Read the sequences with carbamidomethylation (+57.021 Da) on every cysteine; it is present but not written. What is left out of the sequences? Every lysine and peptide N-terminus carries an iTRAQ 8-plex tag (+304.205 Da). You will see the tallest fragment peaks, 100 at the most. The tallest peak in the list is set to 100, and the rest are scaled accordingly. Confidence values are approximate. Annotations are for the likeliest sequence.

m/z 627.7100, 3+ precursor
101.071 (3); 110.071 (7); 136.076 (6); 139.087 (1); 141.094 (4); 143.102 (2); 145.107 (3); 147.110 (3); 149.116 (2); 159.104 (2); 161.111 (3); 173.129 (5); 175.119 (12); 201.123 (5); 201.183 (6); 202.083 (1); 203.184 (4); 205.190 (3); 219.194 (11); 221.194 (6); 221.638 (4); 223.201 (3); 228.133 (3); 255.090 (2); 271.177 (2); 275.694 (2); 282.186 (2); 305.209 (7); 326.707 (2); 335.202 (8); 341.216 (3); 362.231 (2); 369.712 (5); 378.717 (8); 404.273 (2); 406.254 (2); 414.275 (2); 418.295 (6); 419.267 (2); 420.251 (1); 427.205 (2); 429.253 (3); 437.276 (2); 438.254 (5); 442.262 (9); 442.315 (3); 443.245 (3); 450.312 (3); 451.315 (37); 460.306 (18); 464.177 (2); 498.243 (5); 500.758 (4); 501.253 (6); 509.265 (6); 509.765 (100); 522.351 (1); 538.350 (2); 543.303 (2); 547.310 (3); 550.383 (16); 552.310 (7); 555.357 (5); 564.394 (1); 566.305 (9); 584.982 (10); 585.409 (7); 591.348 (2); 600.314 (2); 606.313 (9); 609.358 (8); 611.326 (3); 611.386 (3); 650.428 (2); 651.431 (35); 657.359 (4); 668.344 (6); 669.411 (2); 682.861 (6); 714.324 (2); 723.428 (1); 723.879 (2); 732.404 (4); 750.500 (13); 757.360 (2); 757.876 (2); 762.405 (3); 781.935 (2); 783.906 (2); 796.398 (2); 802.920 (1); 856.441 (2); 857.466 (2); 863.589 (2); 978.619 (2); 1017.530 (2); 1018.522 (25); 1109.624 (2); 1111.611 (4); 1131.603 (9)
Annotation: H immonium = 110.071, int. VT-28 = 173.129, int. VT = 201.123, int. NS = 202.083, b1^2+ = 221.638, int. LN = 228.133, y2^2+ = 275.694, tag ion = 305.209, b3^2+ = 335.202, b4-18^2+ = 369.712, b4^2+ = 378.717, a1 = 414.275, b5-18^2+ = 443.245, y1 = 451.315, int. NSFD = 464.177, b6-18^2+ = 500.758, b6-17^2+ = 501.253, b6^2+ = 509.765, y2 = 550.383, b2 = 555.357, b7^2+ = 566.305, y3 = 651.431, b9-18^2+ = 657.359, y4 = 750.500, y5 = 863.589, y6 = 978.619, b6 = 1018.522, b7 = 1131.603
Candidate: HLNSFDIVTVK (prob. 99%)
Mods: only the fixed ones
Chemical formula: C72[13C]14H141N21[15N]2O23
Precursor mass error: +5.3 ppm
Intensity explained: 56%
Protein: 40S ribosomal protein S4 (PHATRDRAFT_17324, B7FNY3)
Residues: 201-211
Organism: Phaeodactylum tricornutum
Measured neutral mass: 1880.108 Da
Residues whose order the peaks leave open: none

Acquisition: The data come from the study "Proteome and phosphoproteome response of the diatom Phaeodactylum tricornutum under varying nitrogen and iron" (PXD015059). Origin (species): Phaeodactylum tricornutum. The sample: material: cells. Digestion was done with trypsin. Spectra were acquired on LTQ Orbitrap Velos.